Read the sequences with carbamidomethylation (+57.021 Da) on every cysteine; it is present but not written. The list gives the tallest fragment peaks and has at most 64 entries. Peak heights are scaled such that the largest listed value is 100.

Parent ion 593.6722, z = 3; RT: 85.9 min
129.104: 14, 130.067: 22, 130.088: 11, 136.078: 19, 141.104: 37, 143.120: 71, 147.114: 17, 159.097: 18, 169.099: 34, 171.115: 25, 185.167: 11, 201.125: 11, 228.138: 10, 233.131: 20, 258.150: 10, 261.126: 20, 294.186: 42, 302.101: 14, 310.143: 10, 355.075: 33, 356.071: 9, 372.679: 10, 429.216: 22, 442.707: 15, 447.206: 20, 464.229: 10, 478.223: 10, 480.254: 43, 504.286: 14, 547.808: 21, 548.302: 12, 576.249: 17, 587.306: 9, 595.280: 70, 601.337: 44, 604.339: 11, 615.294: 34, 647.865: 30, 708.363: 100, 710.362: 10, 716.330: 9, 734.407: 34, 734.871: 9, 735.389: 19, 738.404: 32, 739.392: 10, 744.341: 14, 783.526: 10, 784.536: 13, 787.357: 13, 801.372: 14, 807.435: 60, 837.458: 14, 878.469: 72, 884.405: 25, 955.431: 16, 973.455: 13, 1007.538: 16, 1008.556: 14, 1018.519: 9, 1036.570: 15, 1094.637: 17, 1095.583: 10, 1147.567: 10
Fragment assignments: y4 = 504.29, y5 +P = 601.34, y6 +H = 738.40, y7 +V = 837.46, y10²⁺ +SGL = 547.81, y11²⁺ +L = 604.34, y12²⁺ +S = 647.87, b2 +GL = 171.12, b3 +G = 228.14, a2 = 143.12
Putative peptide: GLGSGLSLSGLVHPELSR - 0.90
PTMs: none
Theoretical neutral mass: 1777.9686 Da
Error: +14.7 ppm
Matched intensity: 19%
Bonds covered: 9 of 17
Taxon: Homo sapiens
Residues whose order the peaks leave open: G1-L2, S4-L6, S9-L11, E15-R18

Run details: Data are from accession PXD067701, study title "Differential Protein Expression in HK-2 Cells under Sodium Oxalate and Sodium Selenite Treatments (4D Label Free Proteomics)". Species sampled: Homo sapiens. Sample conditions: strain: HK-2; material: cells. Digestion: trypsin. Acquired on Q Exactive with HCD.